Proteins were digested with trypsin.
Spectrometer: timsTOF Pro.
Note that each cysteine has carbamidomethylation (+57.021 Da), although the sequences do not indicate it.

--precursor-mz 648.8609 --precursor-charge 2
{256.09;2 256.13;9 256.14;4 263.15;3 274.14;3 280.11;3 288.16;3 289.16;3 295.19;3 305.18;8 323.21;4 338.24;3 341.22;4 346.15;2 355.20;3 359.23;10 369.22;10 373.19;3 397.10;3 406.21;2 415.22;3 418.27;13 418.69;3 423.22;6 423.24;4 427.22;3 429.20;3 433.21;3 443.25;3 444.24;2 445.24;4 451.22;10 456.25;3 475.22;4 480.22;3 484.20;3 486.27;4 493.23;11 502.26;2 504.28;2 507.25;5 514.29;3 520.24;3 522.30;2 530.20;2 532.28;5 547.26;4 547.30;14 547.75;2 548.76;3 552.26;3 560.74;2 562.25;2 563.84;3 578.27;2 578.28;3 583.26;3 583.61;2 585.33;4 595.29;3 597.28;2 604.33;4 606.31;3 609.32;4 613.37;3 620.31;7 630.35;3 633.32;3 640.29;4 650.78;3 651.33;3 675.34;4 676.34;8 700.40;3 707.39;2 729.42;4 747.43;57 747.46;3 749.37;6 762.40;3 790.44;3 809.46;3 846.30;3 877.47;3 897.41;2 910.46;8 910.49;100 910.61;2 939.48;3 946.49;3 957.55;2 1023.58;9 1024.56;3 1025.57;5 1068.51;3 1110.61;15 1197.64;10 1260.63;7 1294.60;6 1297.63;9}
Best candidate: VSSIYVTEIASK
Probability: 99%
PTMs: none
Formula: C58H97N13O20
Calculated monoisotopic mass: 1295.6973 Da
Matched intensity: 50%
From protein: T-complex protein 1 subunit theta, putative (PBANKA_0310900, A0A509AF03)
Observed mass: 1295.707 Da
Residues whose order the peaks leave open: V6-T7, A10-K12
Annotated peaks: b3-H2O 256.13; b3 274.14; y3 305.18; b4-H2O 369.22; y4 418.27; int(VTEI) 443.25; int(SSIY) 451.22; int(YVTE) 493.23; b5-H2O 532.28; y5 547.30; y6-H2O 630.35; y7-H2O 729.42; y7 747.43; y8 910.49; y9 1023.58; y10 1110.61; y11 1197.64